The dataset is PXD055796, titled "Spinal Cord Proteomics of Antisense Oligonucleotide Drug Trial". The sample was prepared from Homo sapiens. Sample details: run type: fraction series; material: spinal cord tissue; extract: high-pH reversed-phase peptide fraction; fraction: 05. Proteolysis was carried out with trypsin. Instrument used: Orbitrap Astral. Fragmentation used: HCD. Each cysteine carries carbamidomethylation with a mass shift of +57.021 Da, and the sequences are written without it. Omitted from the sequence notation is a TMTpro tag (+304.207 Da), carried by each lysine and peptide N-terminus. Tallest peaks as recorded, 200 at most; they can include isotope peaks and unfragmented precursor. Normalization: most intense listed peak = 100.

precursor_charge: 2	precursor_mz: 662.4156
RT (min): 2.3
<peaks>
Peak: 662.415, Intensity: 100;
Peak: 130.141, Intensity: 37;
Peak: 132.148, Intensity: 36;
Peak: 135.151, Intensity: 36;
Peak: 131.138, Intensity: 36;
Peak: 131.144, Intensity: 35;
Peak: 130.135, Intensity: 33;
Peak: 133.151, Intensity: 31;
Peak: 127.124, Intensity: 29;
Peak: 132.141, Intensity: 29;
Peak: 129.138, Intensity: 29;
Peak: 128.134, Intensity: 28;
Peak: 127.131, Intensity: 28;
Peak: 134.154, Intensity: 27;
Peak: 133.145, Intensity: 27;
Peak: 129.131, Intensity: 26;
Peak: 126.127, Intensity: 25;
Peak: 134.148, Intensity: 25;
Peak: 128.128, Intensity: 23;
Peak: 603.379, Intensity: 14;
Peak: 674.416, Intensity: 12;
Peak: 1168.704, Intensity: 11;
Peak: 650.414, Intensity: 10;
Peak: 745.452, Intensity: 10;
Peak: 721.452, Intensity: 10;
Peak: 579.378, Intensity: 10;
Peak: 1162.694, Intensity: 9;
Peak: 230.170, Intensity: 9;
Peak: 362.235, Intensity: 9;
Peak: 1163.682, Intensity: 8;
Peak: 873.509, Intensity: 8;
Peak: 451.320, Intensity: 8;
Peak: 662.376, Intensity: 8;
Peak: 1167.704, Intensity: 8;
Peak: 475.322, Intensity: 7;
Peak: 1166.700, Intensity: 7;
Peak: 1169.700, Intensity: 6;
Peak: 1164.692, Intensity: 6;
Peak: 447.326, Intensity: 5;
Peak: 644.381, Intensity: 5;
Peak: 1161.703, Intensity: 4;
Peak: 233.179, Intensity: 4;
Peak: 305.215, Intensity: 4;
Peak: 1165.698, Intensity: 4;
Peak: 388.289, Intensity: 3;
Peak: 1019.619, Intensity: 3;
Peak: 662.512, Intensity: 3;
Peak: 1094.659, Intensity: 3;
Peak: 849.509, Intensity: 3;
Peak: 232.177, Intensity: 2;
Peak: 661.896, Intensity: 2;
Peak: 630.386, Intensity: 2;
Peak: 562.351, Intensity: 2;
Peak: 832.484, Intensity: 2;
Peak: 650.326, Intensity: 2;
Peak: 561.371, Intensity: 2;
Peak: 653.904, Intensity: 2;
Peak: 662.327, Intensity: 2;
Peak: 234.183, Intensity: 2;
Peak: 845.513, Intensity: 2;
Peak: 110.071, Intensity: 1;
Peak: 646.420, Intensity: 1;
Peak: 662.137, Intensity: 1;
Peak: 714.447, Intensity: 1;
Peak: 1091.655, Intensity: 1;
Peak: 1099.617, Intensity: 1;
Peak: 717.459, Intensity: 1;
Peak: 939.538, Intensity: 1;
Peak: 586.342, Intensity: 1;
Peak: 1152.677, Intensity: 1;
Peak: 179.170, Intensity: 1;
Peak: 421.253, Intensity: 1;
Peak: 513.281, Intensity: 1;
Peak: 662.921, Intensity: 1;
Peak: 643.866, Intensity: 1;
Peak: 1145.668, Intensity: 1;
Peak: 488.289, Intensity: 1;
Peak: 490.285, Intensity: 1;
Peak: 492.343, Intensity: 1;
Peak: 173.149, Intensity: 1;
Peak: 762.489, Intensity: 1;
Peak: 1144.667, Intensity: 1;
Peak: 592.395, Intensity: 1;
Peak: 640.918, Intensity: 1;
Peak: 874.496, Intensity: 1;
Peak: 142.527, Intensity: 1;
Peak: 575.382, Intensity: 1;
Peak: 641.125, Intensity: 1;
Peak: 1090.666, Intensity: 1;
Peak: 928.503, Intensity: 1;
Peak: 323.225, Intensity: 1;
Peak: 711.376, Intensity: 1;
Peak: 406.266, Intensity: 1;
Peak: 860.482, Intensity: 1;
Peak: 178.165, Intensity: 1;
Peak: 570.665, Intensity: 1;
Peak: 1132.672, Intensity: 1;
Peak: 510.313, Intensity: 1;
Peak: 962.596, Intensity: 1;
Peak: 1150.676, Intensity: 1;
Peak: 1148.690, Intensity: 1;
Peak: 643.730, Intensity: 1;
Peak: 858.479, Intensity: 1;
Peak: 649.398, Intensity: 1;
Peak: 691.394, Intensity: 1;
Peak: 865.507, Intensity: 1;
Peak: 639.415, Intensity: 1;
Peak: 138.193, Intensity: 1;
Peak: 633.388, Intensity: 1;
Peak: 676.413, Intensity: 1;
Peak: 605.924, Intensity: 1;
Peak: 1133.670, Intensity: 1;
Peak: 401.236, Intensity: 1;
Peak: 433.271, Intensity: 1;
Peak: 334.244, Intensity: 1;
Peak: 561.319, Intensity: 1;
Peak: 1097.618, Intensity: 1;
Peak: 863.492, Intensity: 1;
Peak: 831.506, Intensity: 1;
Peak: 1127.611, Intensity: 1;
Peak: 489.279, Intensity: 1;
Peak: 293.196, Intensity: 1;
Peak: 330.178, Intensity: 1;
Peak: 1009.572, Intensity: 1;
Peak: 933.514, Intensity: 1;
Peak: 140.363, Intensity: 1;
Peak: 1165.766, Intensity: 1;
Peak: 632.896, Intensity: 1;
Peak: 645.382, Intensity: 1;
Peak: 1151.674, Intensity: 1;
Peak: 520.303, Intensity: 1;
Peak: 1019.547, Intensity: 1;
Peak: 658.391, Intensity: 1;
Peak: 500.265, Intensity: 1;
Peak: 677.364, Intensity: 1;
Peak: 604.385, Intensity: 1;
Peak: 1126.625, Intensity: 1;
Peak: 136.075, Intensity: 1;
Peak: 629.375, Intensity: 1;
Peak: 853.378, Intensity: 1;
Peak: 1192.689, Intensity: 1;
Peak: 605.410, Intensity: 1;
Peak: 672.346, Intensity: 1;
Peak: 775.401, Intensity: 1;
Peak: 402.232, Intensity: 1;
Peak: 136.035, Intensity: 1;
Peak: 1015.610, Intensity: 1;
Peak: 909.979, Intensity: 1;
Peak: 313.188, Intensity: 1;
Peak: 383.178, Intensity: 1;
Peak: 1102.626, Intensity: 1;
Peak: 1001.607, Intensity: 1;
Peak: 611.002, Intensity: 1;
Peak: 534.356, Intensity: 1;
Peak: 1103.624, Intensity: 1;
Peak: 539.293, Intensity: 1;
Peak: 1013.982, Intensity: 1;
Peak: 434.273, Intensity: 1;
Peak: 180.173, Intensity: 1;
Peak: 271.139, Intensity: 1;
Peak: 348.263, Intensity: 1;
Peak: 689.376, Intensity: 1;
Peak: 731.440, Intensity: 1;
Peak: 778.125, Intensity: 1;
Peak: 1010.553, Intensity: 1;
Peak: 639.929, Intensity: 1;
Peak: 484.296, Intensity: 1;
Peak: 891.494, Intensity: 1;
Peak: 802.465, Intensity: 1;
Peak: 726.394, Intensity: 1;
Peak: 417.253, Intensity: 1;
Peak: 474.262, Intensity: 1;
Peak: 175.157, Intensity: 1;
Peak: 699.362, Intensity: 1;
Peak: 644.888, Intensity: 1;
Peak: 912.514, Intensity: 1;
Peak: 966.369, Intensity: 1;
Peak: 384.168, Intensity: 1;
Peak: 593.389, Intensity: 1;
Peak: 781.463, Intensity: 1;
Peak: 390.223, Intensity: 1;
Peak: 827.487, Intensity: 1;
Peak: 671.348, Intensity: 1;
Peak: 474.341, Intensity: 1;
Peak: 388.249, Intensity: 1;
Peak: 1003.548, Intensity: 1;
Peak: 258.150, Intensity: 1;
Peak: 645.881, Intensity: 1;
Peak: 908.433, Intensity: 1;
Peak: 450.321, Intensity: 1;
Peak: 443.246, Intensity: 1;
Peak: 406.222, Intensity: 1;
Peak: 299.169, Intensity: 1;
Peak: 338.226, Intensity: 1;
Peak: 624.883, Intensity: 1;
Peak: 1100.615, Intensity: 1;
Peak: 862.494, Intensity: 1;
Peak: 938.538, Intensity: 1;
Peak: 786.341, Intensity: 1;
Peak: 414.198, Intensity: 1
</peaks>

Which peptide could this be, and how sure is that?
GLQAAQK
Confidence: confident, 99%

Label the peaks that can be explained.
  662.415 prec 2+
  130.141 reporter
  132.148 reporter
  135.151 reporter
  131.138 reporter
  131.144 reporter
  130.135 reporter
  133.151 reporter
  127.124 reporter
  132.141 reporter
  129.138 reporter
  128.134 reporter
  127.131 reporter
  134.154 reporter
  133.145 reporter
  129.131 reporter
  126.127 reporter
  134.148 reporter
  128.128 reporter
  603.379 b3
  674.416 b4
  650.414 y3
  745.452 b5
  721.452 y4
  579.378 y2
  362.235 b1
  873.509 b6
  451.320 y1
  475.322 b2
  447.326 a2
  305.215 tag ion
  849.509 y5
  562.351 y2-NH3
  832.484 y5-NH3
  561.371 y2-H2O
  653.904 prec-NH3 2+
  845.513 a6
  646.420 a4
  717.459 a5
  662.921 prec 2+ M+1
  575.382 a3
  962.596 y6
  633.388 y3-NH3
  334.244 a1
  604.385 b3 M+1
  313.188 internal-LQA
  271.139 internal-QAA

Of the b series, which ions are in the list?
b1, b2, b3, b4, b5 and b6.

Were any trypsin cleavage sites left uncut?
No missed cleavages.

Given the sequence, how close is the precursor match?
By calculation the m/z is 662.4156, which means an error of -0.1 ppm.

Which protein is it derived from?
Kinesin-like protein KIF21A (KIF21A, Q7Z4S6), residues 1052 to 1058.